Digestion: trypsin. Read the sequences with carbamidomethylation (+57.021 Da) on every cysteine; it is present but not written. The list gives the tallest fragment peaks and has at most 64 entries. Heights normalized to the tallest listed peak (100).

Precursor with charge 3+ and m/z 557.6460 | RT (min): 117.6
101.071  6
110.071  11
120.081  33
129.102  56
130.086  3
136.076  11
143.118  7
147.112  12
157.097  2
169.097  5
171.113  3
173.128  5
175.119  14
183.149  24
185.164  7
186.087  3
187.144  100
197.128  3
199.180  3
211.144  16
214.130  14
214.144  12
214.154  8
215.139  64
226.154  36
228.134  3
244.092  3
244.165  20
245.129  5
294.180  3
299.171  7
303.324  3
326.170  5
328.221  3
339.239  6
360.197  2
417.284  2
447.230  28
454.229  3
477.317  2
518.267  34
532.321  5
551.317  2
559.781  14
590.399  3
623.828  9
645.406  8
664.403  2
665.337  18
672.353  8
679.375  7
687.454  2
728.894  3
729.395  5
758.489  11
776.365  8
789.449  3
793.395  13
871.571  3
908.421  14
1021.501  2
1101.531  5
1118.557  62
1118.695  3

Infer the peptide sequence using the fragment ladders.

For precursor m/z 557.6460 and charge 3+: neutral mass 1669.916 Da.

y series | from C-terminus | start H2O + H+ (19.018):
y1 175.119: +156.101 = R
y3 360.197: +185.078 = tentatively A + N, or G + Q, order unknown
y4 447.230: +87.033 = S
y5 518.267: +71.037 = A
y6 665.337: +147.070 = F
y7 793.395: +128.058 = Q
y8 908.421: +115.026 = D
y9 1021.501: +113.080 = L/I
y10 1118.557: +97.056 = P
Gap between the last y ion and the whole peptide (MH+): 552.37 = residues not identified by this step

The b-ion series, read from the N-terminus, with a start of 1.007 (one proton):
b2 215.139: +214.132 = tentatively L/I + T, order unknown
b3 328.221: +113.082 = L/I

Across the two ladders, b 328.221 to the complement of y 1118.557: 225.15 = tentatively K + P, order unknown

Sequence with mass gaps: <214.132>L<225.15>PLDQFAS<185.078>R. Mass does not tell L from I, so L stands for either.

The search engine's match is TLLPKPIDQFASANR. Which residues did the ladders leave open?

214.132: TL, 214.132 by calculation
225.15: PK, 225.148 by calculation
185.078: AN, 185.080 by calculation
Calculated mass 1669.915 Da; observed 1669.916 Da.

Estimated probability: 0.99
Ion assignments: 101.071 [Imm-Q] | 120.081 [Imm-F] | 175.119 [y(1)] | 183.149 [int LP-CO] | 186.087 [int AN] | 187.144 [a(2)] | 197.128 [b(2)-H2O] | 211.144 [int LP] | 215.139 [b(2)] | 226.154 [int PK] | 244.092 [int DQ] | 326.170 [int PID] | 328.221 [b(3)] | 339.239 [int LPK] | 360.197 [y(3)] | 447.230 [y(4)] | 454.229 [int PIDQ] | 518.267 [y(5)] | 551.317 [int PKPID] | 559.781 [y(10)++] | 623.828 [y(11)++] | 665.337 [y(6)] | 672.353 [y(12)++] | 679.375 [int PKPIDQ] | 728.894 [y(13)++] | 729.395 [y(13)++ M+1] | 776.365 [y(7)-NH3] | 793.395 [y(7)] | 908.421 [y(8)] | 1021.501 [y(9)] | 1101.531 [y(10)-NH3] | 1118.557 [y(10)]